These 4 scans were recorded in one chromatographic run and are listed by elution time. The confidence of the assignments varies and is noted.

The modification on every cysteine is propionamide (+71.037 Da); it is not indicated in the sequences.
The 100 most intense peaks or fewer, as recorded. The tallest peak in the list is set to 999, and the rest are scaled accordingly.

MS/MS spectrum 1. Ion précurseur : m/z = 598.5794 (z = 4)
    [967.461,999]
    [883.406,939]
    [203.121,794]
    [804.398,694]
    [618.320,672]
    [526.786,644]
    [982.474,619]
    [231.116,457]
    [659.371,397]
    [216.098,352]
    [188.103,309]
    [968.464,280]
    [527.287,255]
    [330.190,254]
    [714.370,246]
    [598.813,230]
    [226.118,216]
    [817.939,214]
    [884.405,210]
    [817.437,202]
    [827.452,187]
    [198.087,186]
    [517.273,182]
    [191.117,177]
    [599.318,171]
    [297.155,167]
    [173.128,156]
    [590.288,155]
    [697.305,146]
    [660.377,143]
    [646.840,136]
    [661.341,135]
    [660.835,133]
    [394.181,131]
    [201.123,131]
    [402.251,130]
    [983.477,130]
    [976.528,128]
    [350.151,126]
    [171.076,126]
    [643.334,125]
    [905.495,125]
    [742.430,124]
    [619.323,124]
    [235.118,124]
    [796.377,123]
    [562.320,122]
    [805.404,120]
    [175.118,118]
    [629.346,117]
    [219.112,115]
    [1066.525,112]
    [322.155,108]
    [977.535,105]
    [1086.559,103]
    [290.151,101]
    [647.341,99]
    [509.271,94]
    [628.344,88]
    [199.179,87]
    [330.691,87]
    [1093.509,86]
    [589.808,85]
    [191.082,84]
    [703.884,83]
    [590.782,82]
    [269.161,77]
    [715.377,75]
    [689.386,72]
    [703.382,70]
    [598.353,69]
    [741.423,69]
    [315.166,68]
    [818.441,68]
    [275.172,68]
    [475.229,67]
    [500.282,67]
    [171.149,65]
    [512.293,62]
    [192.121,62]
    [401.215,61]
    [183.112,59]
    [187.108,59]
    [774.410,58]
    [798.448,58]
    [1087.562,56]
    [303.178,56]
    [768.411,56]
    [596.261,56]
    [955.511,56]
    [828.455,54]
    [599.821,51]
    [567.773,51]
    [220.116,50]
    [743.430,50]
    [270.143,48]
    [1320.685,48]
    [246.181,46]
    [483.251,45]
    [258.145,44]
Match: VTLPHPNLHGPEILDVPSTVQK
Probability correct: 90%
Peaks accounted for:
y2	275.172
y5	562.320
y6	659.371
y6 2+	330.190
b2	201.123
b12 2+	646.840
b13 2+	703.382
b15 2+	817.437
y2-NH3	258.145
b2-H2O	183.112
a2	173.128
y6 2+ iso1	330.691
b12 2+ iso1	647.341
y6 iso1	660.377
b13 2+ iso1	703.884
b15 2+ iso1	817.939
b15 2+ iso2	818.441

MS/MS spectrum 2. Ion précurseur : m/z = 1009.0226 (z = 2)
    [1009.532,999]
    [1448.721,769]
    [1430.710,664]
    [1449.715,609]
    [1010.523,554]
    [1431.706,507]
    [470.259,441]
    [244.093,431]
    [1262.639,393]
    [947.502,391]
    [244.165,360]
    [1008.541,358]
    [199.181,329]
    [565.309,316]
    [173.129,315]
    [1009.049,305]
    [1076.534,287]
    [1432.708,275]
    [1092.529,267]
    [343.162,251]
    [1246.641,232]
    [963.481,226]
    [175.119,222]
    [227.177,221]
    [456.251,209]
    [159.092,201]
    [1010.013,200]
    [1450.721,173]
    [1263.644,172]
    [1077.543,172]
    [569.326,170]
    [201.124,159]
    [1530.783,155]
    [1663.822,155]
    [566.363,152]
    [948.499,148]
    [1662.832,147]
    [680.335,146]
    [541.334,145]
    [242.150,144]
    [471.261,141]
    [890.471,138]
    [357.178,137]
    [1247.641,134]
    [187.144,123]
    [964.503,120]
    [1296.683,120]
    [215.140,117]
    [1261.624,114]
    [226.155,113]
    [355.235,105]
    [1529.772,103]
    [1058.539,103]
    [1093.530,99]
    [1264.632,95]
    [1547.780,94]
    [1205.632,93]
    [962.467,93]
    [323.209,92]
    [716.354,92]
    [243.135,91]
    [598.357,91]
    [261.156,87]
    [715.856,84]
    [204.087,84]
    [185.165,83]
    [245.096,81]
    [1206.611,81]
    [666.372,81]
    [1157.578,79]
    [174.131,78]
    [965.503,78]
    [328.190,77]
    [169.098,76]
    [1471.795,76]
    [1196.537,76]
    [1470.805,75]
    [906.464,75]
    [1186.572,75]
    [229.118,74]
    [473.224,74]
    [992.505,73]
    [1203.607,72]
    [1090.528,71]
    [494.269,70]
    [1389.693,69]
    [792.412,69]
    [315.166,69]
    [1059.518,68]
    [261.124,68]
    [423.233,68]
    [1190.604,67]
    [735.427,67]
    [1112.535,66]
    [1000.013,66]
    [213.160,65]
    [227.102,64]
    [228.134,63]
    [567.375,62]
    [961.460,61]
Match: LIQDVW[Oxidation]GIEGPIDAAFTR
Probability correct: 65%
Peaks accounted for:
y1	175.119
y3	423.233
y4	494.269
y5	565.309
y6	680.335
y8	890.471
y9	947.502
y10	1076.534
y12	1246.641
y13	1448.721
y14	1547.780
y15	1662.832
b2	227.177
b3	355.235
b4	470.259
b5	569.326
y10-H2O	1058.539
y10-NH3	1059.518
y13-H2O	1430.710
y13-H2O 2+	715.856
y13-NH3 2+	716.354
y14-H2O	1529.772
y14-NH3	1530.783
b11-H2O	1206.611
a2	199.181
a5	541.334
prec-H2O 2+	1000.013
int(ID-CO)	201.124
int(IE-CO)	215.140
int(ID)	229.118
int(IQ)	242.150
int(IE)	243.135
int(QD)	244.093
int(QDV)	343.162
int(IQD)	357.178
imm W	159.092
int(QD) iso1	245.096
b4 iso1	471.261
y9 iso1	948.499
y10 iso1	1077.543
y12 iso1	1247.641
y13-H2O iso1	1431.706
y13-H2O iso2	1432.708
y13 iso1	1449.715
y13 iso2	1450.721
y15 iso1	1663.822

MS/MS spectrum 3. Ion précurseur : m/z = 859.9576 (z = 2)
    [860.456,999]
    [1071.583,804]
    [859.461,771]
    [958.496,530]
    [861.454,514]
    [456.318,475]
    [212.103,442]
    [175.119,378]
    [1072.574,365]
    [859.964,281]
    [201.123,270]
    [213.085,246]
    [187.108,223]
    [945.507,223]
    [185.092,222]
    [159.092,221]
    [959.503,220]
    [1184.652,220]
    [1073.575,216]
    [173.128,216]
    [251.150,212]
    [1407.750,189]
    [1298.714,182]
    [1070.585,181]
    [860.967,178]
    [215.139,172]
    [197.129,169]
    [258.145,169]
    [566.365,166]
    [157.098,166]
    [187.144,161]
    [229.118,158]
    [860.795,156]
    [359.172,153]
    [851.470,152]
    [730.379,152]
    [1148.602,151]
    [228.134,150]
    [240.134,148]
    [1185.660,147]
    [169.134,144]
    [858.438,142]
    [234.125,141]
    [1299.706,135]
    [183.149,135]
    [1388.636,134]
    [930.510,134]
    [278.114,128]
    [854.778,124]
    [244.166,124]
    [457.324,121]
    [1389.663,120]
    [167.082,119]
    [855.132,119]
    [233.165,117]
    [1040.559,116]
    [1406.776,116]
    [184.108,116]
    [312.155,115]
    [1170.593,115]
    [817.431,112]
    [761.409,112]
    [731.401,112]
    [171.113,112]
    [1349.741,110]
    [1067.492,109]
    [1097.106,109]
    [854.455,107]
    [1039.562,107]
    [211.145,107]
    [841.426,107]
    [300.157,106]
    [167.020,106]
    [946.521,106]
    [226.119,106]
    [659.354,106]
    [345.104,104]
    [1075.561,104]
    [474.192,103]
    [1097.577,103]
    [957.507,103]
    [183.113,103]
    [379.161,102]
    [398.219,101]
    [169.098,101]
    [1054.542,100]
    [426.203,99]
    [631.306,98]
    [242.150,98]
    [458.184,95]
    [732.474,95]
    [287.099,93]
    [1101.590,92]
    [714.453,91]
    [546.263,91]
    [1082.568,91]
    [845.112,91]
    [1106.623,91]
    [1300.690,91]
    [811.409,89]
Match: GVTYNIIVEALQNQ[Deamidated]R
Probability correct: 55%
Other candidates: GVTYNIIVEALQ[Deamidated]NQR, probability 30%; GVTYNIIVEALQN[Deamidated]QR, probability 10%
Peaks accounted for for the first candidate:
y1	175.119
y4	546.263
y5	659.354
y6	730.379
y8	958.496
y9	1071.583
y10	1184.652
y11	1298.714
y12 2+	731.401
b2	157.098
b3	258.145
b7	761.409
y7-H2O	841.426
y9-NH3	1054.542
b3-H2O	240.134
b6-NH3	631.306
int(VEA)	300.157
int(TYN)	379.161
y8 iso1	959.503
y10 iso1	1185.660

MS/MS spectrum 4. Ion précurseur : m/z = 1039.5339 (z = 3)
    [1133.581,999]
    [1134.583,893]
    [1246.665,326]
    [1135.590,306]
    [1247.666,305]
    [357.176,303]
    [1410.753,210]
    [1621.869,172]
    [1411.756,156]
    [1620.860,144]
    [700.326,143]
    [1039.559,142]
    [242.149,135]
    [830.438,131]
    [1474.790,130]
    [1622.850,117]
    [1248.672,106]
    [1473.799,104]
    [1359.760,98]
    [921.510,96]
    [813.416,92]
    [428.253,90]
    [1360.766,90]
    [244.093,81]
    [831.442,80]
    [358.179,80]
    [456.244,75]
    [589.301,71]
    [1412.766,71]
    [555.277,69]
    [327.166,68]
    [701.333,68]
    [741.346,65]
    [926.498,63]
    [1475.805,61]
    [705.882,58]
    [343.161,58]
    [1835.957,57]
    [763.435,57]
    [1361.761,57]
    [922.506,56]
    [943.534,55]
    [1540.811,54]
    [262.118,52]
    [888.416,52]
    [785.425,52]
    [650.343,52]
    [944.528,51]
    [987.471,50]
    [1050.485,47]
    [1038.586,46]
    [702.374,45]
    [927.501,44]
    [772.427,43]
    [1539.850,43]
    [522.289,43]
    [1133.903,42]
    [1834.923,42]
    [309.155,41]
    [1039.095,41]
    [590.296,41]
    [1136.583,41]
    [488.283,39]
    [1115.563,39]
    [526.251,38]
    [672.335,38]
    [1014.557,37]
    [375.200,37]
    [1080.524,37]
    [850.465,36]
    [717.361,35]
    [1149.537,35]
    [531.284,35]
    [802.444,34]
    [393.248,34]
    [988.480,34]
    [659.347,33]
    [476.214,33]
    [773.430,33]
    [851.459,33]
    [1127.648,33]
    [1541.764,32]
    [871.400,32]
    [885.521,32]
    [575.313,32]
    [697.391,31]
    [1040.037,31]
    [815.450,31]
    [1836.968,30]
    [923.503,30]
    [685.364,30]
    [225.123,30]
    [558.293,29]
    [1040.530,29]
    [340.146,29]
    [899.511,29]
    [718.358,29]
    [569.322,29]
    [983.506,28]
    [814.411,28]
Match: VMSEM[Oxidation]LTELVPTQVEPADLELLQELNR at M+3
Probability correct: 50%
Other candidates: VM[Oxidation]SEMLTELVPTQVEPADLELLQELNR at M+3, probability 35%
Peaks accounted for for the first candidate:
y4	531.284
y5	659.347
y6	772.427
y7	885.521
y8	1014.557
y9	1127.648
y12	1410.753
y12 2+	705.882
b9	1050.485
b10	1149.537
y14-H2O	1620.860
y14-NH3	1621.869
y6 iso1	773.430
y12 iso1	1411.756
y12 iso2	1412.766

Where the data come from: The sample is from Mus musculus. Exosome pellets from ultracentrifugation, lysed, 50 µg run on SDS-PAGE, lanes cut into 10 slices, reduced, alkylated, in-gel trypsin digest, C18 tip desalting; nanoLC on PepMap C18 25 cm column, 60 min gradient, Orbitrap Exploris 240. Recorded for this sample: strain: C2C12A2 myoblast subclone; material: small extracellular vesicles (exosomes) from culture supernatant; extract: ultracentrifugation exosome pellet, SDS-PAGE in-gel trypsin digest. Protease: trypsin. Instrument: Orbitrap Exploris 240, HCD.